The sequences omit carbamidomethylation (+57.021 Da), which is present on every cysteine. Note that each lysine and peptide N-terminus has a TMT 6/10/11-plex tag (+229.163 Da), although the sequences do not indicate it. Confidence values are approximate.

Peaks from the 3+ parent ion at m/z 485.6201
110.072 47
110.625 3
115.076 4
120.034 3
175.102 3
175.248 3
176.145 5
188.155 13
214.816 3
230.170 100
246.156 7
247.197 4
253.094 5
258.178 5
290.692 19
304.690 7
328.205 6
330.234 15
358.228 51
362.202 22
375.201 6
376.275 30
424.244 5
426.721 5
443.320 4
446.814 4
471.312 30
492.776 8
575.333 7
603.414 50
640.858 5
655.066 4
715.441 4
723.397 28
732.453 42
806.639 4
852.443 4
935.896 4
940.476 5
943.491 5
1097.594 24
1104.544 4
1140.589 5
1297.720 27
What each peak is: 110.072 is H immonium; 230.170 is whole tag; 253.094 is int. HD; 258.178 is y_2-NH3++; 304.690 is b_3++; 330.234 is a_1+; 358.228 is b_1+; 362.202 is b_4++; 376.275 is y_1+; 424.244 is y_5++; 426.721 is b_5++; 443.320 is a_2+; 471.312 is b_2+; 492.776 is y_6++; 603.414 is y_3+; 723.397 is b_4+; 732.453 is y_4+; 852.443 is b_5+
Top hit: QLHDEARK (99%)
Modified residues: only the fixed ones
Formula: C57[13C]8H109N17[15N]2O18
Calculated monoisotopic mass: 1453.8407 Da
Precursor error: -1.5 ppm
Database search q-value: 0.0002
From protein: Vinculin (VCL, P18206)
Residues: 904-911
Precursor neutral mass: 1453.838 Da
Order taken from the database: A6-R7

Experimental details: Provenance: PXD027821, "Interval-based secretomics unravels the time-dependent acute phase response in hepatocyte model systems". Organism(s): Homo sapiens. Recorded for this sample: material: secretome (cell culture supernatant). Cleaved with trypsin. Instrument of acquisition: Q Exactive.